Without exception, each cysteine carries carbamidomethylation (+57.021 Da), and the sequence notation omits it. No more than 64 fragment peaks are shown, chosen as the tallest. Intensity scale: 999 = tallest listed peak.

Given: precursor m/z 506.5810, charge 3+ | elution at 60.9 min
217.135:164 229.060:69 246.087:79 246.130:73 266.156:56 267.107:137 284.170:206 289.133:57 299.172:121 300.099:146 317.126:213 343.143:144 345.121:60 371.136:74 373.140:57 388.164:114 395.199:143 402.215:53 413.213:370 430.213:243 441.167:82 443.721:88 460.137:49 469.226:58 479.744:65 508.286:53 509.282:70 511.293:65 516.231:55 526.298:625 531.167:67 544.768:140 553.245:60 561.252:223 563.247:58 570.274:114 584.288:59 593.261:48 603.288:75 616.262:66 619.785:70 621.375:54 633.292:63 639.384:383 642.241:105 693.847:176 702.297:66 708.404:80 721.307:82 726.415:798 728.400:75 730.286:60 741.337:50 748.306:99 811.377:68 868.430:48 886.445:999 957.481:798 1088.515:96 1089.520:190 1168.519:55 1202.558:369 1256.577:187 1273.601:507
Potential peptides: {"MLANMACSLIEHK": "almost certain, 99%"}
PTMs: only the fixed ones
Monoisotopic mass: 1516.7200 Da
Bonds covered: 11 of 12
Source protein: Large ribosomal subunit protein bL17 (rplQ, A5FN14)
Specificity: one end was not made by the enzyme
Residues whose order the peaks leave open: H12-K13
Interpreted peaks: 217.135 = a2+; 267.107 = int. EH; 284.170 = y2+; 299.172 = int. LAN; 317.126 = int. ANM; 388.164 = int. ANMA; 395.199 = y3-H2O+; 402.215 = a4+; 413.213 = y3+; 430.213 = b4+; 443.721 = y7++; 508.286 = y4-H2O+; 526.298 = y4+; 544.768 = y9++; 561.252 = b5+; 621.375 = y5-H2O+; 639.384 = y5+; 693.847 = y12++; 708.404 = y6-H2O+; 726.415 = y6+; 868.430 = y7-H2O+; 886.445 = y7+; 957.481 = y8+; 1088.515 = y9+; 1202.558 = y10+; 1256.577 = y11-NH3+; 1273.601 = y11+

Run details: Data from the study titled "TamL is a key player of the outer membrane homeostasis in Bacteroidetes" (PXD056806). The sample originates from Flavobacterium johnsoniae. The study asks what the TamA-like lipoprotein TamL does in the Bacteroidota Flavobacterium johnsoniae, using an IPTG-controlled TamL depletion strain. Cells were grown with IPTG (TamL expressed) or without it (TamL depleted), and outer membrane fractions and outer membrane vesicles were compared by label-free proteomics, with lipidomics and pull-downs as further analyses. Sample details: medium: CYE medium. The digesting enzyme was trypsin. Instrument for these spectra: timsTOF Pro.